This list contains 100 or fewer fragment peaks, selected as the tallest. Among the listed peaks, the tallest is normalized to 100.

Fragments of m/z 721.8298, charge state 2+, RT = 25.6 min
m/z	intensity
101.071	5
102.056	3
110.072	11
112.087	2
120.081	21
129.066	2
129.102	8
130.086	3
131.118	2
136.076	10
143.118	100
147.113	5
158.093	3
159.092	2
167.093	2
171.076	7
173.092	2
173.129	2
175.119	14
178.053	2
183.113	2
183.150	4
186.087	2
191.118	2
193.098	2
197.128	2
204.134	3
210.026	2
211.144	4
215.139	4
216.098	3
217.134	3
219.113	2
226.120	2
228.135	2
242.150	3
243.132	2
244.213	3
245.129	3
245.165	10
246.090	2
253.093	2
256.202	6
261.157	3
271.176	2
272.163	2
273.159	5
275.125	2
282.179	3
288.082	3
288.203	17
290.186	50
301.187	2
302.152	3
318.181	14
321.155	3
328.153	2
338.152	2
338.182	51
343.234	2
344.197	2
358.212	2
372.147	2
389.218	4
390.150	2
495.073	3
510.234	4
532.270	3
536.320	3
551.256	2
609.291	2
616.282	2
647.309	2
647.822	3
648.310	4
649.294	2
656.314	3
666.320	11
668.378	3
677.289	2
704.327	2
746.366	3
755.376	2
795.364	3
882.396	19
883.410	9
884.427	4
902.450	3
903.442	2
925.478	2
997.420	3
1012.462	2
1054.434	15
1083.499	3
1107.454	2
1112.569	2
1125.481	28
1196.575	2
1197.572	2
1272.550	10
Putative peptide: [+57.0215]-LFAGDSEGVGDYR
Confidence in the match: 85%
Other contenders: none of these 15%
Precursor mass error: -1.6 ppm | Cleavages seen: 10 of 12 | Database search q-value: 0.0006 | Observed mass: 1441.645 Da | Order not shown by the fragments: G8-V9, G10-D11
Marked peaks:
| m/z | ion |
|---|---|
| 143.118 | a1 |
| 338.182 | y2 |
| 290.186 | a2 |
| 1125.481 | y11 |
| 120.081 | imm F |
| 882.396 | y8 |
| 1054.434 | y10 |
| 175.119 | y1 |
| 318.181 | b2 |
| 666.320 | y6 |
| 1272.550 | y12 |
| 136.076 | imm Y |
| 101.071 | internal AG-CO |
| 510.234 | y4 |
| 389.218 | b3 |
| 997.420 | y9 |
| 321.155 | y2-NH3 |
| 158.093 | y1-NH3 |
| 795.364 | y7 |
| 102.056 | imm E |
| 112.087 | imm R-NH3 |
| 649.294 | y6-NH3 |
| 191.118 | internal FA-CO |
| 219.113 | internal FA |
| 129.066 | internal AG |

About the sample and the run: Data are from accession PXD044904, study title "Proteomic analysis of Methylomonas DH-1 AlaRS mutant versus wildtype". Organism: Methylomonas sp. Experimental condition: strain: DH-1; material: cells; medium: nitrate mineral salts medium with 20% methane. Protease for the digest: trypsin. The peptide ions were fragmented by HCD; the mass spectrometer was Q Exactive Plus.